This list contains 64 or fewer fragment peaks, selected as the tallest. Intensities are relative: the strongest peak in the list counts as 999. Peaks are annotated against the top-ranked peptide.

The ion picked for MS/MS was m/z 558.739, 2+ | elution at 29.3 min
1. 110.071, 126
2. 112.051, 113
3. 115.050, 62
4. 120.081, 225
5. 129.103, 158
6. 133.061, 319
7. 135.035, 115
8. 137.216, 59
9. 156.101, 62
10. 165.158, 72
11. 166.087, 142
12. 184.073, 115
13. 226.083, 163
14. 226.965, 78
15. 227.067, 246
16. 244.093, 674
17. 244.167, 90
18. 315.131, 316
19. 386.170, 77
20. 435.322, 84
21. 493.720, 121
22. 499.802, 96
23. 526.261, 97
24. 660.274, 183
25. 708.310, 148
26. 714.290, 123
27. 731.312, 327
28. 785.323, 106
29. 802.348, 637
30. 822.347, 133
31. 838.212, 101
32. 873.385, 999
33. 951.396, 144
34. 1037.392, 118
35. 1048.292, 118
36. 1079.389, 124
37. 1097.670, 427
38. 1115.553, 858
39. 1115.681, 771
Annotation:
166.087 → y1+ +F
660.274 → y6+
731.312 → y7+ +A
802.348 → y8+ +A
873.385 → y9+ +A
244.093 → b2+ +DQ
315.131 → b3+ +A
386.170 → b4+ +A
708.310 → b8+
822.347 → b9+ +N
951.396 → b10+ +E
714.290 → y7-NH3+
785.323 → y8-NH3+
226.083 → b2-H2O+
227.067 → b2-NH3+
110.071 → imm(H)
120.081 → imm(F)
Hits:
  DQAAAGHGNEF 0.99
Modified residues: none; Explained intensity: 53%; Bond coverage: 7 of 10; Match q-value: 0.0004; Order not shown by the fragments: D1-Q2, G6-G8

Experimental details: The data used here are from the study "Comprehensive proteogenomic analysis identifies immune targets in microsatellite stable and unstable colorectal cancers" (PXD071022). Sample from Homo sapiens. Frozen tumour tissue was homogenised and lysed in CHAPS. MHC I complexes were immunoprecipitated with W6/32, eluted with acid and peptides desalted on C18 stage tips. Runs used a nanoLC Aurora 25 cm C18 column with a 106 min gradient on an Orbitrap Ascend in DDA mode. The sample: material: primary tumor tissue (colon); clinical group: colorectal adenocarcinoma; extract: HLA class I peptides (W6/32 immunoprecipitation). Which protease was used? None; the peptides were measured undigested. Mass spectrometer: Orbitrap Ascend.